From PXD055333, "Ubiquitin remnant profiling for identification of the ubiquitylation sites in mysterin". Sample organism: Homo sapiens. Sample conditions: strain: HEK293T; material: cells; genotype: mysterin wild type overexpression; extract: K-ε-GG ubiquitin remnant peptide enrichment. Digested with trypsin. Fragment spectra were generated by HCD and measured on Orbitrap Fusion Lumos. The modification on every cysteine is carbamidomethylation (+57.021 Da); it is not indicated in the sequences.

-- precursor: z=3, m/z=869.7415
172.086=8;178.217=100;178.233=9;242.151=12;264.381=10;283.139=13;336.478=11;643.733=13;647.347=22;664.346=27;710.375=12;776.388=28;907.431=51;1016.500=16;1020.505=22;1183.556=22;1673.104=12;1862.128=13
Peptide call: ATQLEQMKEDYSYIMETK[GG]ER (very likely, 90%)
Mods: a diglycine remnant of ubiquitin on K18; Mass error: +1.3 ppm; Explained intensity: 40%; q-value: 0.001; Measured neutral mass: 2606.203 Da; Order not fixed by the main ion series: A1-S12, T17-R20
Matched peaks: 283.139 = b3-H2O, 647.347 = y4, 776.388 = y5, 907.431 = y6, 1020.505 = y7, 1183.556 = y8